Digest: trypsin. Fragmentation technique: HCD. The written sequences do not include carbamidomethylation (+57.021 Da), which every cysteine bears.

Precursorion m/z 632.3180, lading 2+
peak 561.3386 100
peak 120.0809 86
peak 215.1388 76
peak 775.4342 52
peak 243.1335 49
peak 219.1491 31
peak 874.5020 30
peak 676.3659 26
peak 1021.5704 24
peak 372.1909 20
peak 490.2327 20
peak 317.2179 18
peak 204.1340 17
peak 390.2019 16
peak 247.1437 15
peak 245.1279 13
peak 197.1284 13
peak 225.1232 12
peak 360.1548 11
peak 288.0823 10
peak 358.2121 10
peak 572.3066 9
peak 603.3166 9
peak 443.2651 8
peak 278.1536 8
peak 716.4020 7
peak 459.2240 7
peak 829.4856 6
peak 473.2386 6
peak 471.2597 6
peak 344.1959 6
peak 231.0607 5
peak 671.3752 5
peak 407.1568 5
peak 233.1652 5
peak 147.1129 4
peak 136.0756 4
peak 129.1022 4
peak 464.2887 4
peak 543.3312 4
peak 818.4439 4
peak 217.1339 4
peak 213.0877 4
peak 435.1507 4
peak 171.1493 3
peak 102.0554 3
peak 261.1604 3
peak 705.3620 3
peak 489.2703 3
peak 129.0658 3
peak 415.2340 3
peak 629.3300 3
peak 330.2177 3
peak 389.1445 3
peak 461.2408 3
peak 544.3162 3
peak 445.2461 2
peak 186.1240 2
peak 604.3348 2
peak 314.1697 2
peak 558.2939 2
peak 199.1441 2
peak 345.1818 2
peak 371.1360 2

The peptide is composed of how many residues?
Length: 11 residues.

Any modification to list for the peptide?
None to report.

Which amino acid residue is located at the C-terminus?
Lysine (K)

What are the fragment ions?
[(147.11, "y1 +K"), (278.15, "y2 +M"), (490.23, "y4 +PD"), (603.32, "y5 +L"), (716.40, "y6 +I"), (829.49, "y7 +L"), (231.06, "b2 +DD"), (288.08, "b3 +G"), (435.15, "b4 +F"), (129.10, "y1-H2O"), (407.16, "a4"), (120.08, "imm(F)")]

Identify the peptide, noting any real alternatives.
DDGFLILPDMK (confidence 0.99)
Likely interfering peptide: ELFVVDPFIGK/2 at m/z 632.35, with y2 204.13, b2 243.13, y3 317.22, b3 390.20, y4 464.29, b4 489.27, y5 561.34, y6 676.37, y7 775.43, y8 874.50, y9 1021.57